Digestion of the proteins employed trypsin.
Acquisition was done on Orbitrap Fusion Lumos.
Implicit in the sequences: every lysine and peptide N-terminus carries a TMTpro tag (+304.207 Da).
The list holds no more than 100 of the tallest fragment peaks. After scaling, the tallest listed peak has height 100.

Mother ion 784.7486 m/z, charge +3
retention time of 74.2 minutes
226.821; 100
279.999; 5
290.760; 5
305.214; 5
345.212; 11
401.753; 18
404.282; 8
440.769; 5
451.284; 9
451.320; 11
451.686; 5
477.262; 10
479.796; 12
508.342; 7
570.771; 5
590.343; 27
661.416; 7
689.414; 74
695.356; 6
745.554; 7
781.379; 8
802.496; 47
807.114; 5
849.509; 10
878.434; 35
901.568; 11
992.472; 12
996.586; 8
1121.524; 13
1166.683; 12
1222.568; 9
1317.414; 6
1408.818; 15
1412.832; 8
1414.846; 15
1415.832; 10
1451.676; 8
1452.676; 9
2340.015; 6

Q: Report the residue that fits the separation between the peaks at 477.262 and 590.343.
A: It works out to 113.081, which fits leucine or isoleucine (L/I) (residue mass 113.084).

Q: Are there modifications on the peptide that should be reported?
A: Modifications to report: none.

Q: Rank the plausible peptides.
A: {"GDLVLVGATTENPSYELNR": "secure"}

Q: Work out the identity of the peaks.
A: 305.214 whole tag; 477.262 b2+; 590.343 b3+; 661.416 a4+; 689.414 b4+; 781.379 y6+; 802.496 b5+; 878.434 y7+; 901.568 b6+; 992.472 y8+; 1121.524 y9+; 1222.568 y10+; 1451.676 y13+; 1452.676 y13+ iso1